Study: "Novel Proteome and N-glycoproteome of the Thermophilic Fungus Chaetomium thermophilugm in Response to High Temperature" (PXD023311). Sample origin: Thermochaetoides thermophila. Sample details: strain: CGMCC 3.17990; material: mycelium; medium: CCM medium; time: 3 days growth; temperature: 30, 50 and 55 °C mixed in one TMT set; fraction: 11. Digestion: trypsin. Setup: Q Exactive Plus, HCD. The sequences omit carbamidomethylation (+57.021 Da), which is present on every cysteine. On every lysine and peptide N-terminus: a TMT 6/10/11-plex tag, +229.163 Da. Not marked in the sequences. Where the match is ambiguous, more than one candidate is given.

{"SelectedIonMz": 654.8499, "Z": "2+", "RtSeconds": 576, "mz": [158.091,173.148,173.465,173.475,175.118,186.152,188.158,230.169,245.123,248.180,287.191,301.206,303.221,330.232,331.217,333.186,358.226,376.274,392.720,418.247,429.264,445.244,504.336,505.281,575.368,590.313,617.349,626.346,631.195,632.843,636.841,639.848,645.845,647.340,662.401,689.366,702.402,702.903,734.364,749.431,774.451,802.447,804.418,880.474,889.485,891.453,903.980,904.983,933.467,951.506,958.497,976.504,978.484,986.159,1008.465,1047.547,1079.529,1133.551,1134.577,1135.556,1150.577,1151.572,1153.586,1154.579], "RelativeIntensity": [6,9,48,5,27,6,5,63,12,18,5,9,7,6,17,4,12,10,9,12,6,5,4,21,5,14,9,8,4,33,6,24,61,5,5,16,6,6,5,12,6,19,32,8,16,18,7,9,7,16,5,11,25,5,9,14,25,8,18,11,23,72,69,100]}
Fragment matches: 175.118 is y1; 333.186 is y3; 804.418 is y8; 891.453 is y9; 978.484 is y10; 331.217 is b1; 418.247 is b2; 505.281 is b3; 689.366 is b5; 802.447 is b6; 889.485 is b7; 976.504 is b8; 1047.547 is b9; 1134.577 is b10; 158.091 is y1-NH3; 245.123 is y2-NH3; 958.497 is b8-H2O; 303.221 is a1; 774.451 is a6; 645.845 is precursor-H2O 2+; 230.169 is intact tag
Candidate: TSSPSLSSASR [99%]
Mods: only the fixed ones; Molecular formula: C50[13C]4H94N15[15N]O21; Share of listed intensity explained: 38%; Bond coverage: 9 of 10; Protein's organism: Chaetomium thermophilum